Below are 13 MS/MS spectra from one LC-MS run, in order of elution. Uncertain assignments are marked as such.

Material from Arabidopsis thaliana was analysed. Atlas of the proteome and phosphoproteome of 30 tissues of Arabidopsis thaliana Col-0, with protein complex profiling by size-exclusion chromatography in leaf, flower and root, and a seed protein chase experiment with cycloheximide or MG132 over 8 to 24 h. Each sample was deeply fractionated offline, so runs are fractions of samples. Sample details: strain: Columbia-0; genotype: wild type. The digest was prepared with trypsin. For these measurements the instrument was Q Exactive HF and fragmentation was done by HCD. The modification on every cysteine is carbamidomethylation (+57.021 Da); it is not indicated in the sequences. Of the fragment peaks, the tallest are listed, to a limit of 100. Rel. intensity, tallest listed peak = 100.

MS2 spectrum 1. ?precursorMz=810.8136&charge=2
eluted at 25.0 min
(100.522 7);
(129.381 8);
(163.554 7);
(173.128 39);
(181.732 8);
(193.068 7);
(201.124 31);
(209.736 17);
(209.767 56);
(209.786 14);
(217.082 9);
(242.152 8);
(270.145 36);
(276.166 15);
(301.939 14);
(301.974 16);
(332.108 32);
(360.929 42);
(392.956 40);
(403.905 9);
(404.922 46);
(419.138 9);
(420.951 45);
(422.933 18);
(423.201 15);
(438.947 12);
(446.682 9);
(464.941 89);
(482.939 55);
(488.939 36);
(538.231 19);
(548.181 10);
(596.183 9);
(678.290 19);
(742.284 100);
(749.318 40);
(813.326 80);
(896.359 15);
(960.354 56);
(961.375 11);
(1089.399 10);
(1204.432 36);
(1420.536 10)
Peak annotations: a2 (173.128); b2 (201.124); b3-H2O (270.145); y2 (276.166); int SED (332.108); int SSED (419.138); y6 (742.284); y7 (813.326); y8-CH4SO (896.359); y8 (960.354); y9 (1089.399); y10 (1204.432)
Likeliest peptide: ISSEDEM(+15.99)AGMDM(+31.99)TR [0.50]; else ISSEDEM(+15.99)AGM(+31.99)DMTR [0.40]
The doubt is over which residue is modified.
Organism: Arabidopsis thaliana

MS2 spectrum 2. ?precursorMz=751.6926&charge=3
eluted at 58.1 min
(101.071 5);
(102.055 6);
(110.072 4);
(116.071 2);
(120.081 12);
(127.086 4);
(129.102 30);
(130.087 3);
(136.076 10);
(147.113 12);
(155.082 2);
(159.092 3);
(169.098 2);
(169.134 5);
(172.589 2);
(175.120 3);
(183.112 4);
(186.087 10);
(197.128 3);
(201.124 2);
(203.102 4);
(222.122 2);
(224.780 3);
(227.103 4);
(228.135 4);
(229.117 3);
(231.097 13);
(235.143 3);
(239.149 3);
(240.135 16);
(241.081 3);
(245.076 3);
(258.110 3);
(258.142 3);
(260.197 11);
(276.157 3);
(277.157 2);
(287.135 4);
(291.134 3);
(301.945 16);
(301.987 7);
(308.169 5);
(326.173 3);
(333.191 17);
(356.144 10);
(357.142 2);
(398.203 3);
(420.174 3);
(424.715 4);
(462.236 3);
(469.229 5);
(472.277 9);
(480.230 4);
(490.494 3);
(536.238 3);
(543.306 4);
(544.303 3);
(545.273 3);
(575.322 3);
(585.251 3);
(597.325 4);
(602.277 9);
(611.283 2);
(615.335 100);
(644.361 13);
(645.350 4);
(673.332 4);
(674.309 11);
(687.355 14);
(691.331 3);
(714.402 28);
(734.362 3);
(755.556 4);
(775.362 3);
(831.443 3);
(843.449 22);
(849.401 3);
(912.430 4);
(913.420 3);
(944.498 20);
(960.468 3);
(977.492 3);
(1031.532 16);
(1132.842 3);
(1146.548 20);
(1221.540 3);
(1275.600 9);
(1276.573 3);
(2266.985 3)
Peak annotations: a1 (101.071); Imm-E (102.055); b2-H2O^2 (120.081); y1-H2O (129.102); y1-NH3 (130.087); y1 (147.113); int VP-CO (169.134); int GQ (186.087); int VP (197.128); int EV-CO (201.124); int ET-CO (203.102); int PE (227.103); int EV (229.117); int ET (231.097); b2-H2O (239.149); b2-NH3 (240.135); int ED (245.076); int QE (258.110); y2 (260.197); int TGQ (287.135); y5^2 (308.169); int EVP (326.173); int PEE (356.144); b4-NH3 (398.203); int PEEL (469.229); b9-H2O^2 (480.230); b5-NH3 (545.273); y5-H2O (597.325); b11-H2O^2 (602.277); b11^2 (611.283); y5 (615.335); b6-H2O (673.332); b6-NH3 (674.309); b6 (691.331); y6 (714.402); b7-NH3 (775.362); y7 (843.449); b8 (849.401); y8 (944.498); y9 (1031.532); y10 (1146.548); b11 (1221.540); y11 (1275.600)
Likeliest peptide: QKGTFETGQEDSTEVPEELK via the M+1 peak [0.99]
Elemental formula: C95H150N24O39
Monoisotopic mass: 2251.0492 Da
Matched intensity: 68%

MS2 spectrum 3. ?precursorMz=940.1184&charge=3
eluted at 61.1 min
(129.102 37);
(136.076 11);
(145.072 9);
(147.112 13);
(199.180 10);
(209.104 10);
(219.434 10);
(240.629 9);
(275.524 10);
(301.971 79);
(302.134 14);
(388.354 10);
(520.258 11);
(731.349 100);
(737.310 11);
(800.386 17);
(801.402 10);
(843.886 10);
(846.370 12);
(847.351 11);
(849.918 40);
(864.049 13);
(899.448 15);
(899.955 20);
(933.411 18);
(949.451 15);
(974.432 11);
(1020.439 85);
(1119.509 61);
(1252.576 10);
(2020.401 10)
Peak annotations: b2^2 (129.102); Imm-Y (136.076); y6 (731.349); b14^2 (800.386); y7 (846.370); b15^2 (849.918); b16^2 (899.448); b16^2 13C (899.955); y8 (933.411); y9 (1020.439); y10 (1119.509)
Likeliest peptide: KKEEAIEHLGADDYVVSSDPAEMQR via the M+1 peak [0.90]
Elemental formula: C119H189N33O44S
Monoisotopic mass: 2816.3287 Da
Matched intensity: 59%

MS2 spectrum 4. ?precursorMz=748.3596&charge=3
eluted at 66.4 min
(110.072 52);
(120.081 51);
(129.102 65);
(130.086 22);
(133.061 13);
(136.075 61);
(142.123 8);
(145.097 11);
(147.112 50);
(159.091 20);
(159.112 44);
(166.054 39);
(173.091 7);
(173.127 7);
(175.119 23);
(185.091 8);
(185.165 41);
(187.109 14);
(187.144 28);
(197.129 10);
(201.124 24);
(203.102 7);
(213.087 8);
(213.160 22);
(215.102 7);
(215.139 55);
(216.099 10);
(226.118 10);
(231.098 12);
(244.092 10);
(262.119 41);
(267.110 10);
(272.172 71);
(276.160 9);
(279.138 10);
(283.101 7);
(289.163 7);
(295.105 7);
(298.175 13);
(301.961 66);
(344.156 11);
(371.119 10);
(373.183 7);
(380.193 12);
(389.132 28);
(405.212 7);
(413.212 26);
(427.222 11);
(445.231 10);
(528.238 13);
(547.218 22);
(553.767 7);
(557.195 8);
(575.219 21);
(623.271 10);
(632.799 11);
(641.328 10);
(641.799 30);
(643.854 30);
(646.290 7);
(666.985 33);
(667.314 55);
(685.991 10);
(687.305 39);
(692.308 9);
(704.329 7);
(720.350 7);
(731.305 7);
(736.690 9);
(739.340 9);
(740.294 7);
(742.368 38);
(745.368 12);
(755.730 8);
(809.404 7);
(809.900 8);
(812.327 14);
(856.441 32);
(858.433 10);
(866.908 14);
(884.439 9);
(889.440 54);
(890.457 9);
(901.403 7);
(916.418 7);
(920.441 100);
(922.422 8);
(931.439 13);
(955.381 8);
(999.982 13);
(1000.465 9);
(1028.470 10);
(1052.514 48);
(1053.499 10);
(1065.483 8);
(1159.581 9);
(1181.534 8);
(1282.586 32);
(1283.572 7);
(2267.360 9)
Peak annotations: Imm-H (110.072); y1-H2O (129.102); y1-NH3 (130.086); y1 (147.112); a2 (215.139); b3 (380.193); y4 (405.212); y12^2 (643.854); y18^3 (666.985); y18^3 13C (667.314); y15^2 (809.404); y15^2 13C (809.900); y16^2 (866.908); y17-H2O^2 (922.422); y17^2 (931.439); y18^2 (999.982)
Likeliest peptide: IEHEDSEDDRPLSSILSGNK via the M+2 peak [0.90]
Elemental formula: C92H149N27O38
Monoisotopic mass: 2240.0557 Da
Matched intensity: 22%

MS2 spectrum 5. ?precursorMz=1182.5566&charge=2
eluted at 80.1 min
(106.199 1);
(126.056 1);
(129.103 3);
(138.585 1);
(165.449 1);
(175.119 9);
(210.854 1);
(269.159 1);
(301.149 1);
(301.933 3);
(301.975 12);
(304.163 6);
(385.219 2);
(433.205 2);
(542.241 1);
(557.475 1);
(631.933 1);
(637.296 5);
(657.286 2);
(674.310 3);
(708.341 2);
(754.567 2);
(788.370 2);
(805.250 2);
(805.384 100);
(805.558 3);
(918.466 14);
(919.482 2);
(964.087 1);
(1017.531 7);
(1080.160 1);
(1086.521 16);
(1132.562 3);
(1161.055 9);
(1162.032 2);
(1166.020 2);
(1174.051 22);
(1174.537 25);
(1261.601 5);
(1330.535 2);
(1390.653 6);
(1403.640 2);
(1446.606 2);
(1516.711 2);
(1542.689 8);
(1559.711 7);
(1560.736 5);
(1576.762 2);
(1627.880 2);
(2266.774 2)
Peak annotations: y1 (175.119); int VNS (301.149); y2 (304.163); b3 (385.219); y3 (433.205); y5 (637.296); b6-NH3 (657.286); b6 (674.310); y6 (708.341); y7-NH3 (788.370); y7 (805.384); y8 (918.466); y9 (1017.531); y10 (1132.562); parent-NH3^2 (1174.051); y11 (1261.601); b12-NH3 (1330.535); y12 (1390.653); b13 (1446.606); b14-NH3 (1542.689); b14 (1559.711); y14 (1576.762)
Likeliest peptide: (+43.01)-KVNSSDNSVEEDVIPAGFEER [0.80]; else other [0.20]

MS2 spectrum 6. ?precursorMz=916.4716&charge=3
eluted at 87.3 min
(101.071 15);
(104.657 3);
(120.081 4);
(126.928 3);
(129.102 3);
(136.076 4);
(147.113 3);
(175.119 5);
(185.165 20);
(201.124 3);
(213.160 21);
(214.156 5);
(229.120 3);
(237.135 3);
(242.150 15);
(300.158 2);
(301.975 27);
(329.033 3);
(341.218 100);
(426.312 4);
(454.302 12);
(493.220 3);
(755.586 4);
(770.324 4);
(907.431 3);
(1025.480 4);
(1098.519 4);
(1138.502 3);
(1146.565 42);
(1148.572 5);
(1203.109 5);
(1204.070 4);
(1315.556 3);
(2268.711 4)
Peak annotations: Imm-Q (101.071); Imm-Y (136.076); y1 (175.119); a2 (185.165); b2 (213.160); int IQ-CO (214.156); int IQ (242.150); b3 (341.218); b4 (454.302); y4 (493.220); y6 (770.324); y9 (1025.480); y20^2 (1146.565); y21^2 (1203.109)
Likeliest peptide: VIQIPPPRPLCASQYALANYACSR via the M+2 peak [0.90]
Elemental formula: C121H193N35O34S2
Monoisotopic mass: 2744.3891 Da
Matched intensity: 74%

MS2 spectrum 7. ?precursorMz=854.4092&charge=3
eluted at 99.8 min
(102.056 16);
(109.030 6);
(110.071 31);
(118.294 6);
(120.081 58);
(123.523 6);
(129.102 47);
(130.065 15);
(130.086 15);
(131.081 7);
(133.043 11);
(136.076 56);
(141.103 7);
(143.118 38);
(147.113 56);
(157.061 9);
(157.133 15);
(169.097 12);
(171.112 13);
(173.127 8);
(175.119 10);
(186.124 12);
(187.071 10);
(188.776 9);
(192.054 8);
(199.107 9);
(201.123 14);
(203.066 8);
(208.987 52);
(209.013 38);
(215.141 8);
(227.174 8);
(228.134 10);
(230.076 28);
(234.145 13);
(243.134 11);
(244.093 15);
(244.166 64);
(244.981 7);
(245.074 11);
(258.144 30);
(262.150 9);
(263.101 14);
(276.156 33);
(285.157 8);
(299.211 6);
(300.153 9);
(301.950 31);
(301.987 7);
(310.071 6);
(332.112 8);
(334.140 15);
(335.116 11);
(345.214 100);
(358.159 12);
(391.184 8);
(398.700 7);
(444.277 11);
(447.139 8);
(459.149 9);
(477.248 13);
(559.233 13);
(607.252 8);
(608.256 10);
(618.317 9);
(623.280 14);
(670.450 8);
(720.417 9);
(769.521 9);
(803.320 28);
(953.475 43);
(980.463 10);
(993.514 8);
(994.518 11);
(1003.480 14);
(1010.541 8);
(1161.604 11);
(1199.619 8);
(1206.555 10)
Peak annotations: Imm-E (102.056); y1-H2O (129.102); y1-NH3 (130.086); y1 (147.113); b3 (230.076); y3 (345.214); y4 (444.277); b5 (459.149); y6 (670.450); y13^2 (720.417); y7 (769.521)
Likeliest peptide: GGDNDDDGDM(+15.99)IGKLENEVIIVPTK via the M+1 peak [0.80]; else GGDNDDDGDM(+15.99)IGKLEN(+0.98)EVIIVPTK [0.05]
The 1 Da shift has two readings: isotope or deamidation.

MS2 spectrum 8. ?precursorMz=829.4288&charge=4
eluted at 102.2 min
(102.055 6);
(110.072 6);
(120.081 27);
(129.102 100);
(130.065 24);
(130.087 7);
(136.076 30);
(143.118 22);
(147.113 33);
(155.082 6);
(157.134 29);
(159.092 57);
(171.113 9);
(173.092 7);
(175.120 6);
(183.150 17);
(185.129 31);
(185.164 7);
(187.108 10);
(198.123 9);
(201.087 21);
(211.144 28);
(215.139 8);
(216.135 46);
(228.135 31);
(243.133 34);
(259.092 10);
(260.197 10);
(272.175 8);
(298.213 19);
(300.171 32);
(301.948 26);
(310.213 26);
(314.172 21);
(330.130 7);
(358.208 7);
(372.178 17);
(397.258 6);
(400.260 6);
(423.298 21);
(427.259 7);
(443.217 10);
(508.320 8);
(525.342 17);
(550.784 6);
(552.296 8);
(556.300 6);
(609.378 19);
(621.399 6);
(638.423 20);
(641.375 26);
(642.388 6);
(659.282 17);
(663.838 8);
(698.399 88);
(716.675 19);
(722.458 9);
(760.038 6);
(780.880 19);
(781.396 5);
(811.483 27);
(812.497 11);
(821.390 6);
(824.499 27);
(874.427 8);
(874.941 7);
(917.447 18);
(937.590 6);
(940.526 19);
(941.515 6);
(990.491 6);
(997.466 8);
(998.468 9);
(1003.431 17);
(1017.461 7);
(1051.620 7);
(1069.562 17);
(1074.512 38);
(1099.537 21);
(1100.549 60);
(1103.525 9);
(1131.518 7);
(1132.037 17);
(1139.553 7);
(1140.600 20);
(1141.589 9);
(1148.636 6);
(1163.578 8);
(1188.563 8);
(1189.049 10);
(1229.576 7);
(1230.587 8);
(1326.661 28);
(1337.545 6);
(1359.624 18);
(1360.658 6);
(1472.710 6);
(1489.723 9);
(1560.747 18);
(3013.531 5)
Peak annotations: Imm-E (102.055); Imm-H (110.072); Imm-F (120.081); y1-H2O (129.102); y1-NH3 (130.087); Imm-Y (136.076); int VA-CO (143.118); y1 (147.113); int GP (155.082); Imm-W (159.092); int VA (171.113); int EA-CO (173.092); int PL-CO (183.150); int SV (187.108); b2-H2O (198.123); int EA (201.087); int PL (211.144); int EI-CO (215.139); b2 (216.135); int LN (228.135); int EI (243.133); int EE (259.092); y2 (260.197); int LW-CO (272.175); int LW (300.171); int PLV (310.213); int EAE (330.130); int EEI (372.178); y3 (397.258); int PLVL (423.298); b5-NH3 (508.320); b5 (525.342); int PLVLW (609.378); b6-NH3 (621.399); b6 (638.423); y5 (641.375); y12^2 (663.838); y6 (698.399); y20^3 (716.675); int PLVLWL (722.458); y14^2 (780.880); y7 (811.483); b7 (824.499); y17^2 (917.447); b8 (937.590); y8 (940.526); y18^2 (997.466); y19-NH3^2 (1017.461); b9 (1051.620); y9 (1069.562); y20^2 (1074.512); y22^2 (1131.518); y10 (1140.600); b11-NH3 (1148.636); y23^2 (1188.563); y12 (1326.661); y13-NH3 (1472.710); y13 (1489.723); y14 (1560.747)
Likeliest peptide: SKPLVLWLNGGPGCSSVAYGEAEEIGPFHIK via the M+2 peak [0.90]; else SKPLVLWLN(+0.98)GGPGCSSVAYGEAEEIGPFHIK via the M+1 peak [0.05]
The 1 Da shift has two readings: isotope or deamidation.
Elemental formula: C151H230N38O44S
Monoisotopic mass: 3311.6649 Da
Matched intensity: 70%

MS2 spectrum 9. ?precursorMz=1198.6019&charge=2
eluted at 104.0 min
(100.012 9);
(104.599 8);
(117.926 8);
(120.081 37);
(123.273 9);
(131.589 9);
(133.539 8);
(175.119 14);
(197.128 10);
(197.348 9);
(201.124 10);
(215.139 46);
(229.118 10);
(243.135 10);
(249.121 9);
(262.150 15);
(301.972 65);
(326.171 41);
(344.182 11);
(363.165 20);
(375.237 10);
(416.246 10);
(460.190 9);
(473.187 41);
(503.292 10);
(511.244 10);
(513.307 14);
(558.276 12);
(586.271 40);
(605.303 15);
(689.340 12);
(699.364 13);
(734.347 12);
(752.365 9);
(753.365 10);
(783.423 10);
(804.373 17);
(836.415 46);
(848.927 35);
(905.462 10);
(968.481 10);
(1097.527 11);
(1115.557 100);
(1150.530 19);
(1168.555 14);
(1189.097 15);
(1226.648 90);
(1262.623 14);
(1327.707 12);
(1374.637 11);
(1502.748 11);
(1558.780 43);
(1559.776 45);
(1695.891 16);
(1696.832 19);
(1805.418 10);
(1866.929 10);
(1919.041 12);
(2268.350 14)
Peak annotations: y1 (175.119); a2 (201.124); b2 (229.118); y2 (262.150); y3 (375.237); b4 (473.187); y4 (503.292); a5 (558.276); b5 (586.271); b6 (699.364); b7 (836.415); b11-H2O (1150.530); b11 (1168.555); parent-NH3^2 (1189.097); y10 (1226.648); y11 (1327.707); y14 (1558.780); y14 13C (1559.776)
Likeliest peptide: DLEDIIHGSSTPPETWIQISR via the M+2 peak [0.90]; else DLEDIIHGSSTPPETWIQ(+0.98)ISR via the M+1 peak [0.05]
The 1 Da shift has two readings: isotope or deamidation.
Elemental formula: C105H164N28O36
Monoisotopic mass: 2393.1863 Da
Matched intensity: 39%

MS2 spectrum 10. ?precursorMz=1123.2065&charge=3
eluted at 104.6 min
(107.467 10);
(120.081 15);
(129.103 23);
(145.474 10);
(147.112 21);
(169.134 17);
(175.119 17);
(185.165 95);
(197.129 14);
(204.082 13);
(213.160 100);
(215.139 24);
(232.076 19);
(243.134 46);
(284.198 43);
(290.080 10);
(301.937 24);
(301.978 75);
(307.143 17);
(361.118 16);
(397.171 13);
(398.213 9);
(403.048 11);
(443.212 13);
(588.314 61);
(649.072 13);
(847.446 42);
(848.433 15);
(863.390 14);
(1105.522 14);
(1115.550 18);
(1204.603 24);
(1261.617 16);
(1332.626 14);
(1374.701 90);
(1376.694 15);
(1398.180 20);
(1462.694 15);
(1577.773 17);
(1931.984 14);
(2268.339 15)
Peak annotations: no assignments
Likeliest peptide: none found

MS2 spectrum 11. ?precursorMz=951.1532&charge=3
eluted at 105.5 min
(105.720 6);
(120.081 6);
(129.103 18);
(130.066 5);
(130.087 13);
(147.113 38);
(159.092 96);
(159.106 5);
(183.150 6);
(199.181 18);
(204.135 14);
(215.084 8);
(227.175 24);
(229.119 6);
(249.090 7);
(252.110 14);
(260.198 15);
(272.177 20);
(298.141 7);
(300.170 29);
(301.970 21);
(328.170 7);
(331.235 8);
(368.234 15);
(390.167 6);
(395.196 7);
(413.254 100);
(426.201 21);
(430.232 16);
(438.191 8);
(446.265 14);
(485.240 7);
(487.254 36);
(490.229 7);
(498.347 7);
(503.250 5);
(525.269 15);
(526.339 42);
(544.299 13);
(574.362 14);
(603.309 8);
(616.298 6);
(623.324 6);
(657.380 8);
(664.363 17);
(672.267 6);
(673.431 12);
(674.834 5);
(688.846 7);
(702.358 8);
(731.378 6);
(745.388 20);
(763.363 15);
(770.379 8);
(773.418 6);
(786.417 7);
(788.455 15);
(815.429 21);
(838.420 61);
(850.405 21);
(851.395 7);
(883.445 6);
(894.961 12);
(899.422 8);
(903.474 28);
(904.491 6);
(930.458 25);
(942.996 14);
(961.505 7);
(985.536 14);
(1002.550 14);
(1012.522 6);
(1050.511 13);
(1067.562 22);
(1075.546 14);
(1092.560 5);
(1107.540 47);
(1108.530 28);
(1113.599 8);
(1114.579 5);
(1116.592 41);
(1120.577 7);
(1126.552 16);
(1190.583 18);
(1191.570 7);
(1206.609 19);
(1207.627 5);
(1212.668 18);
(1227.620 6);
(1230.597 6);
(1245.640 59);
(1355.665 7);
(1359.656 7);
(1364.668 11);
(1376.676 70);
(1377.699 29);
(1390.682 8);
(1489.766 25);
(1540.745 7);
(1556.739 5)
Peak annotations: y1-H2O (129.103); y1-NH3 (130.087); y1 (147.113); Imm-W (159.092); y2 (204.135); b2 (252.110); b3 (438.191); y5 (490.229); y6 (603.309); b5 (664.363); b11^2 (674.834); b12^2 (731.378); y8 (773.418); y10 (961.505); y12 (1075.546); b9 (1120.577); y13 (1190.583); y24^2 (1207.627); y15 (1390.682)
Likeliest peptide: NHWLILEDVNNLSIDGGSTGIINGN(+0.98)GK [0.50]; else NHWLILEDVNNLSIDGGSTGIIN(+0.98)GNGK [0.35]
The doubt is over which residue is modified.

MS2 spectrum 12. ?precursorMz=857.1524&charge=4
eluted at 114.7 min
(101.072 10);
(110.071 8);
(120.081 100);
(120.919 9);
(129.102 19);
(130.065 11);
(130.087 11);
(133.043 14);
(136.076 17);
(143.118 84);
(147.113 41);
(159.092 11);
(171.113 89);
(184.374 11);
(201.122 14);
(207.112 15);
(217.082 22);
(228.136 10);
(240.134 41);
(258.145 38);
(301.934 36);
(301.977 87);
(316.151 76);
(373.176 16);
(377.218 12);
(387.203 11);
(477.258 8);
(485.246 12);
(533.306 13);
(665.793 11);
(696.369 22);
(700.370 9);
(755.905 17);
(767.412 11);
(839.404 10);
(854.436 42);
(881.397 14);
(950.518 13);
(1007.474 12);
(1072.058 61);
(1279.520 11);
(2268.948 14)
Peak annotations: Imm-Q (101.072); Imm-H (110.071); Imm-F (120.081); y1-H2O (129.102); y1-NH3 (130.087); Imm-C(cam) (133.043); Imm-Y (136.076); a2 (143.118); y1 (147.113); Imm-W (159.092); b2 (171.113); int VT (201.122); b3-H2O (240.134); b3 (258.145); b4-H2O (387.203); y4 (533.306); y5 (696.369); y6 (767.412); y7 (854.436); y25^3 (1007.474)
Likeliest peptide: VASFPFDDHN(+0.98)CPPIHLVTSFCQSAYSWLK via the M+1 peak [0.45]; else VASFPFDDHNCPPIHLVTSFCQSAYSWLK via the M+2 peak [0.35]; else VASFPFDDHNCPPIHLVTSFCQ(+0.98)SAYSWLK via the M+1 peak [0.10]
The 1 Da shift has two readings: isotope or deamidation.

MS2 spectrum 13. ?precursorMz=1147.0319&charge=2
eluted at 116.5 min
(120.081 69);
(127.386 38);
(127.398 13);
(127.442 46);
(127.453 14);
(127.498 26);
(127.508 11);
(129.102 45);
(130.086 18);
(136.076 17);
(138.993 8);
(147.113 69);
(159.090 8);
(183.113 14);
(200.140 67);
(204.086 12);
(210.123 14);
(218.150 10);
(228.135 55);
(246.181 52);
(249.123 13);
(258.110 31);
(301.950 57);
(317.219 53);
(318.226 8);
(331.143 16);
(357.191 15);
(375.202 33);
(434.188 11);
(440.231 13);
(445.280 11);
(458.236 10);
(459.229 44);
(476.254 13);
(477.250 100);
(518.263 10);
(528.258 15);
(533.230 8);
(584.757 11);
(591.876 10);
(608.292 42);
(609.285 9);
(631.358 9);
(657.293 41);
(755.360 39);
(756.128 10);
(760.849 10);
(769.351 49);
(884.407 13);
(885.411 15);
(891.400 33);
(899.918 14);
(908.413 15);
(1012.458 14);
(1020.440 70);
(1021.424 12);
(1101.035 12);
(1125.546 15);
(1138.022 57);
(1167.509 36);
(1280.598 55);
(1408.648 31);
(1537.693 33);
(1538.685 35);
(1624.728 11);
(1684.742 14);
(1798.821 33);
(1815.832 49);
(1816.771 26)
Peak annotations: Imm-F (120.081); y1-H2O (129.102); y1-NH3 (130.086); Imm-Y (136.076); y1 (147.113); y2 (246.181); int QE (258.110); y3 (317.219); int CAV (331.143); y4 (477.250); int EFLQ (518.263); b5 (528.258); y5 (608.292); b6 (657.293); y6 (755.360); b13^2 (769.351); y7 (884.407); y7 13C (885.411); b8 (891.400); b15^2 (908.413); y8 (1012.458); b9 (1020.440); y9 (1125.546); parent-NH3^2 (1138.022); b10 (1167.509); b11 (1280.598); b12 (1408.648); b13 (1537.693); b13 13C (1538.685)
Likeliest peptide: RANGEEYAEFLQEFMCAVK via the M+1 peak [0.99]
Elemental formula: C100H150N26O32S2
Monoisotopic mass: 2291.0351 Da
Matched intensity: 57%